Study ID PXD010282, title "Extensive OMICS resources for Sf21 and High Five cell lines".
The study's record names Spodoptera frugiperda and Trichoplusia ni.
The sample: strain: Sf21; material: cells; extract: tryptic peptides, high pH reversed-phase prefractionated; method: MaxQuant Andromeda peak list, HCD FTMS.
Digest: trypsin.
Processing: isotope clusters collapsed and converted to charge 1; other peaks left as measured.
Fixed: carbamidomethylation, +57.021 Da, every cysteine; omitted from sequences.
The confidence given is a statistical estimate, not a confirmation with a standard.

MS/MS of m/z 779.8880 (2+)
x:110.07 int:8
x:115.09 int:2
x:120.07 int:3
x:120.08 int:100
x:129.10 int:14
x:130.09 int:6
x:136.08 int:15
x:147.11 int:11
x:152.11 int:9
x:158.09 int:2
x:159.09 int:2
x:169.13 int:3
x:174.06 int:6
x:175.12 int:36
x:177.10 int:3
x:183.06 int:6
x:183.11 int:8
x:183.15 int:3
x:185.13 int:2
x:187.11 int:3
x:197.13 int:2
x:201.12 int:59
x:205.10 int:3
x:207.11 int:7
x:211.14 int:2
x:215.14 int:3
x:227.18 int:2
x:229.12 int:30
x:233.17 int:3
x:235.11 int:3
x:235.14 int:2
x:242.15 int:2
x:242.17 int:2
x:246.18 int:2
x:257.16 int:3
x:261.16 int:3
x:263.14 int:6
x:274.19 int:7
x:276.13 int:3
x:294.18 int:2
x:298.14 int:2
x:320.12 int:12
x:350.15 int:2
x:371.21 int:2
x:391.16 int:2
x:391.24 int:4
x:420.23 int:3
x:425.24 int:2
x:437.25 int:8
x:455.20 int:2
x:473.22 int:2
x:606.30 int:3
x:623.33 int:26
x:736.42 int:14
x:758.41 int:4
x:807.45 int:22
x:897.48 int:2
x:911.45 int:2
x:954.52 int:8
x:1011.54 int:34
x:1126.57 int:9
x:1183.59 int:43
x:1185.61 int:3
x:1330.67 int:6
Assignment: DLFGDGFAIWYVR [firm, 99%]
PTMs: none | Molecular formula: C76H103N17O19 | Calculated mass: 1557.7616 Da | Cleavages seen: 11 of 12
Peaks accounted for:
imm F: 120.08
a2: 201.12
y10: 1183.59
y1: 175.12
y8: 1011.54
b2: 229.12
y4: 623.33
y6: 807.45
imm Y: 136.08
y5: 736.42
int FGD: 320.12
y9: 1126.57
y3: 437.25
y7: 954.52
y2: 274.19
y11: 1330.67
int YV: 263.14
int GFA: 276.13
y3-17: 420.23
int FG-28: 177.10
y4-17: 606.30
int FG: 205.10
int LF: 261.16
y2-17: 257.16
int LF-28: 233.17
int WY: 350.15
y1-17: 158.09
int YV-28: 235.14
int DGFA: 391.16
imm W: 159.09
int AI: 185.13
int AIW: 371.21